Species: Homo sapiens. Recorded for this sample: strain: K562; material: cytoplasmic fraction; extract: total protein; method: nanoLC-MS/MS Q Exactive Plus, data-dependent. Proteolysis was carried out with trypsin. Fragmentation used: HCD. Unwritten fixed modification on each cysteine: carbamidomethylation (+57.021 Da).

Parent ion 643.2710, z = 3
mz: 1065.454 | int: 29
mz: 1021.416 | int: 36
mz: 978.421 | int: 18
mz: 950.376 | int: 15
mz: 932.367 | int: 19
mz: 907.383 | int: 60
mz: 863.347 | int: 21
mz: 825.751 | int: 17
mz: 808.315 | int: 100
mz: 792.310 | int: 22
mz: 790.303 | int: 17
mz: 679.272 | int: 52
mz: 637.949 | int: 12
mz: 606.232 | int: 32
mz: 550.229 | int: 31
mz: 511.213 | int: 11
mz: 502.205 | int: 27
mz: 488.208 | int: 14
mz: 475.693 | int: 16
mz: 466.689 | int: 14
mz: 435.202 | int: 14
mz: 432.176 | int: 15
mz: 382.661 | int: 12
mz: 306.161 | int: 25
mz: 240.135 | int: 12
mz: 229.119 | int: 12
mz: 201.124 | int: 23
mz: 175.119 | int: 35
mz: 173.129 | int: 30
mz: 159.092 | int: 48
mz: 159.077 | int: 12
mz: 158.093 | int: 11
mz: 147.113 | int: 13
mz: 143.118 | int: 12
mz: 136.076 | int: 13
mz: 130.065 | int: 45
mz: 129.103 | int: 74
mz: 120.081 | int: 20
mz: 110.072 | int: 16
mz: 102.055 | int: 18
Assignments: 102.055: Imm-E, 158.093: y1-NH3, 159.077: internal AS, 159.092: Imm-W, 175.119: y1, 201.124: internal VE-CO, 229.119: internal VE, 306.161: y2, 432.176: b7++, 435.202: y3, 466.689: b8-H2O++, 475.693: b8++, 502.205: b9-H2O++, 511.213: b9++, 550.229: y4, 606.232: b5, 679.272: y5, 790.303: y6-H2O, 792.310: b6, 808.315: y6, 863.347: b7, 907.383: y7, 932.367: b8-H2O, 950.376: b8, 978.421: y8, 1021.416: b9, 1065.454: y9
Ranking:
#1 SRCSDWASAVEEDEMR	99%
PTMs: only the fixed ones
Theoretical neutral mass: 1926.7836 Da
Precursor error: +3.9 ppm
Matched intensity: 72%
Backbone bonds with an ion: 11 of 15
Source protein: Histone RNA hairpin-binding protein (SLBP, Q14493)
Residues: 70-85